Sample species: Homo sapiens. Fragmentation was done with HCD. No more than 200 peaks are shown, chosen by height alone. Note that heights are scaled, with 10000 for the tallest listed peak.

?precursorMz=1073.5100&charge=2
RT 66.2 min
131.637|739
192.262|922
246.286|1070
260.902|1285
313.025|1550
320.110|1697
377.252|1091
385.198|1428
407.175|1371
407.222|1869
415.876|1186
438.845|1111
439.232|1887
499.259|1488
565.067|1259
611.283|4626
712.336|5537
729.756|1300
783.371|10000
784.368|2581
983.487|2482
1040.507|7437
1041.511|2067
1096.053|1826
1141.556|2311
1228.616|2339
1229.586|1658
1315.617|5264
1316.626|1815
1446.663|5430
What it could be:
* C[Carbamidomethyl]LLIAEMSSTGSLATGDYTR (prob. 0.90)
Modified residues: carbamidomethylation on C1; Elemental formula: C89H148N24O33S2; Precursor error: -1.3 ppm; Organism: Homo sapiens
Peak labels:
y3 439.232
y5 611.283
y6 712.336
y7 783.371
y9 983.487
y10 1040.507
y11 1141.556
y13 1315.617
y14 1446.663
y7 iso1 784.368
y10 iso1 1041.511
y13 iso1 1316.626